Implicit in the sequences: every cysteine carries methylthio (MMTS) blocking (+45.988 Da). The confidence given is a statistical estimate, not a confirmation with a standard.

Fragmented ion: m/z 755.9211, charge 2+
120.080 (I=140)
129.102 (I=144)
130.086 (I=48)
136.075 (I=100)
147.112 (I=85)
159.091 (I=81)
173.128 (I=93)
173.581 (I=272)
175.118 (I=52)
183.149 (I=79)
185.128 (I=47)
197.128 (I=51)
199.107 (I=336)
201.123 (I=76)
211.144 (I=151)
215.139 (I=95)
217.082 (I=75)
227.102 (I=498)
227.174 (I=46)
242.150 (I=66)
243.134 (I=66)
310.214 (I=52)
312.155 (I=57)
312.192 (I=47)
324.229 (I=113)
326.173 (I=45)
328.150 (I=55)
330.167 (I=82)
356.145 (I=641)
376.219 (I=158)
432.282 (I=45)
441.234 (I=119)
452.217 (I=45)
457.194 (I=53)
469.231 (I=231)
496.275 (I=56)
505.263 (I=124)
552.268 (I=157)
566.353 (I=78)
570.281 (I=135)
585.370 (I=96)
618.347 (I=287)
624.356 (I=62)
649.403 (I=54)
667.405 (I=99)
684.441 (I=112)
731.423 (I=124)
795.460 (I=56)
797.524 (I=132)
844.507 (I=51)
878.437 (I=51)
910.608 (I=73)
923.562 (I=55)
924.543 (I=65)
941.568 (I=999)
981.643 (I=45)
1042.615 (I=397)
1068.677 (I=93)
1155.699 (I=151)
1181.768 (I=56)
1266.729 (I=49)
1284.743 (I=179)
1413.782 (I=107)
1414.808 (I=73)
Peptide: PEELTPLILETQK
Estimated confidence: 99%
Close rivals: none found
Backbone bonds with an ion: 11 of 12 | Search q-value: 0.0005 | From protein: Electron transfer flavoprotein subunit alpha, mitochondrial (Etfa, Q99LC5) | Residues: 89-101 | Neutral mass: 1509.828 Da | Termini: one end was not made by the enzyme | Order taken from the database: T11-Q12
What each peak is: 147.112: y1, 376.219: y3, 505.263: y4, 618.347: y5, 731.423: y6, 844.507: y7, 941.568: y8, 1042.615: y9, 1155.699: y10, 1284.743: y11, 1413.782: y12, 227.102: b2, 356.145: b3, 469.231: b4, 570.281: b5, 129.102: y1-H2O, 130.086: y1-NH3, 923.562: y8-H2O, 924.543: y8-NH3, 1266.729: y11-H2O, 552.268: b5-H2O, 199.107: a2, 328.150: a3, 441.234: a4, 183.149: internal PL-CO, 197.128: internal LT-H2O, 211.144: internal PL, 215.139: internal LT, 227.174: internal LI, 243.134: internal EL, 312.192: internal LTP, 324.229: internal PLI, 566.353: internal PLILE, 667.405: internal PLILET

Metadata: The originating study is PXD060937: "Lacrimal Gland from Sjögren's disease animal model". The sample analysed here came from Mus musculus. Cleavage enzyme: trypsin. Instrument: Orbitrap Fusion ETD (fragmentation by HCD).